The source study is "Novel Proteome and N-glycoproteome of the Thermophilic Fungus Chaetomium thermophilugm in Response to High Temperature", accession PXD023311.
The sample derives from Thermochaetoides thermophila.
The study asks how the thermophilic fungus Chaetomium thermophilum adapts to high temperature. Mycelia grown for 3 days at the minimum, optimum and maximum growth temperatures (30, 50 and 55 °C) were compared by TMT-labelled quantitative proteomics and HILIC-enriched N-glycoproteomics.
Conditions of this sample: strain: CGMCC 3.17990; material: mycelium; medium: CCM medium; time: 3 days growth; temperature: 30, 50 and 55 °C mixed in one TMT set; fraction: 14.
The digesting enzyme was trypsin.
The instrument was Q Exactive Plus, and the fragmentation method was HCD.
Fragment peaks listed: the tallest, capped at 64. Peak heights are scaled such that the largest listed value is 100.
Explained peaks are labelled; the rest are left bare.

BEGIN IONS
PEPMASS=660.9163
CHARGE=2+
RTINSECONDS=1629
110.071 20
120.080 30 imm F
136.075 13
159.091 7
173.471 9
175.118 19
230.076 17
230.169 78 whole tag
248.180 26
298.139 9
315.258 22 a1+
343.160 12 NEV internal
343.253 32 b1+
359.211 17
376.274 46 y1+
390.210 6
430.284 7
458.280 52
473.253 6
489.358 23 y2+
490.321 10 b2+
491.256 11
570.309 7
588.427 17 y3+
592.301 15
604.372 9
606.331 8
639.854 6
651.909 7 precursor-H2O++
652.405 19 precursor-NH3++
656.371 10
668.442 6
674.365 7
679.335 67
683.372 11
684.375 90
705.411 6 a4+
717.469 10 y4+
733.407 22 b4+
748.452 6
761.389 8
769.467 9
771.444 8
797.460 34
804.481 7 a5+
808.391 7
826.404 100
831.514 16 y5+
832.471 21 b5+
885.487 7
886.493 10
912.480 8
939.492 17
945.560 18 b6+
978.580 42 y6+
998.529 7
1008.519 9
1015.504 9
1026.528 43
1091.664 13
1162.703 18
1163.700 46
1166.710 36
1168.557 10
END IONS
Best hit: [TMT6plex]-IFNEVIK[TMT6plex], 70%; else [TMT6plex]-IFNEVLK[TMT6plex], 30%
I/L variants: identical fragment masses.
Measured neutral mass: 1319.818 Da